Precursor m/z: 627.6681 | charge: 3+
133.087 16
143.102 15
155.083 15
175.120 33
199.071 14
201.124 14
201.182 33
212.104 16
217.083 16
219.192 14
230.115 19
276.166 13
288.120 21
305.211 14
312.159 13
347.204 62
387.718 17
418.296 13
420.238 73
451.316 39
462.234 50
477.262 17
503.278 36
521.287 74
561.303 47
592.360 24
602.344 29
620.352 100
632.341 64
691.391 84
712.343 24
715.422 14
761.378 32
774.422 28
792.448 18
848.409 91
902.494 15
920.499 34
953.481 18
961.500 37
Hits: {"(itraq8)-DTVATQLSEAVDATR": "99%"}
Error: +1.6 ppm
Explained intensity: 81%
Bonds covered: 14 of 14
Protein: Perilipin-3 (PLIN3, O60664)
Residues: 141-155
Species: Homo sapiens
Measured neutral mass: 1879.982 Da
Stretches of unproven order: none
Annotated peaks: 620.352 is b3, 848.409 is y8, 691.391 is b4, 521.287 is b2, 420.238 is b1, 632.341 is y6, 347.204 is y3, 462.234 is y4, 561.303 is y5, 961.500 is y9, 503.278 is b2-H2O, 920.499 is b6, 175.120 is y1, 761.378 is y7, 602.344 is b3-H2O, 774.422 is b5-H2O, 592.360 is a3, 288.120 is SEA internal, 230.115 is TQ internal, 792.448 is b5, 212.104 is TQ-H2O internal, 217.083 is SE internal, 902.494 is b6-H2O, 201.124 is TV internal, 305.211 is cleaved tag, 199.071 is SE-H2O internal, 276.166 is y2

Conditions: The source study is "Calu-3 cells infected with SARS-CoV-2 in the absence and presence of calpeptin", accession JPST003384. The sample analysed here came from Homo sapiens. Sample details: strain: Calu-3; material: cells. The protease used was trypsin. Instrument for these spectra: TripleTOF 5600.